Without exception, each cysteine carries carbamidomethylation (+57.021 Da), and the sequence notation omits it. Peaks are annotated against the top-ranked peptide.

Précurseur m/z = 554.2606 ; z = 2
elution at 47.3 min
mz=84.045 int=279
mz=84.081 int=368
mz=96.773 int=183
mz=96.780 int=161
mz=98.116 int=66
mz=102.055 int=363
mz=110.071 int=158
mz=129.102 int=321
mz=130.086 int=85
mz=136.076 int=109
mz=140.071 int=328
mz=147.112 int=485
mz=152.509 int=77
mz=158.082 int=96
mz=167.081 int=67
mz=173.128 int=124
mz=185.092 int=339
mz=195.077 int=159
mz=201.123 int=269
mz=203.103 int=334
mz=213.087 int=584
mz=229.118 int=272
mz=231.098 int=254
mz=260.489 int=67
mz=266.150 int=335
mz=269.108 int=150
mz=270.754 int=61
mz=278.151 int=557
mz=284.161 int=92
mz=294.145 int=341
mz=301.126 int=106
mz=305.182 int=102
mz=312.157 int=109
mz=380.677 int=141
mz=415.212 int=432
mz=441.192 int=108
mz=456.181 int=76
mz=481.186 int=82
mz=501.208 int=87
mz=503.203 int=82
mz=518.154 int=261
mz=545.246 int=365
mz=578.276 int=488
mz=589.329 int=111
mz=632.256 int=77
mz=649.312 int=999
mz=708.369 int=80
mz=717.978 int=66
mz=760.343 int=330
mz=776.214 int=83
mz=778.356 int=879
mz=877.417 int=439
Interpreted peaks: [(147.112, "y(1) +K"), (278.151, "y(2) +M"), (415.212, "y(3) +H"), (578.276, "y(4) +Y"), (649.312, "y(5) +A"), (778.356, "y(6) +E"), (877.417, "y(7) +V"), (231.098, "b(2) +ET"), (129.102, "y(1)-H2O"), (130.086, "y(1)-NH3"), (760.343, "y(6)-H2O"), (380.677, "y(6)-H2O++"), (213.087, "b(2)-H2O"), (312.157, "b(3)-H2O"), (441.192, "b(4)-H2O"), (102.055, "a(1)"), (203.103, "a(2)"), (173.128, "internal TV-CO"), (201.123, "internal TV"), (229.118, "internal VE"), (269.108, "internal HM"), (501.208, "internal EAYH"), (503.203, "internal AYHM"), (84.045, "E-H2O immonium"), (84.081, "K-NH3 immonium"), (110.071, "H immonium"), (136.076, "Y immonium")]
Peptide: ETVEAYHMK (confident, 99%)
Modifications: none
Formula: C48H74N12O16S
Share of listed intensity explained: 70%
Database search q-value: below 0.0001
Source protein: UTP--glucose-1-phosphate uridylyltransferase (galU, P0AEP5)
Residues whose order the peaks leave open: E1-T2

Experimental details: The study covers Escherichia coli and Bacillus subtilis subsp. subtilis 6051-HGW. The protease here was trypsin. Spectra were recorded on Q Exactive Plus using HCD fragmentation.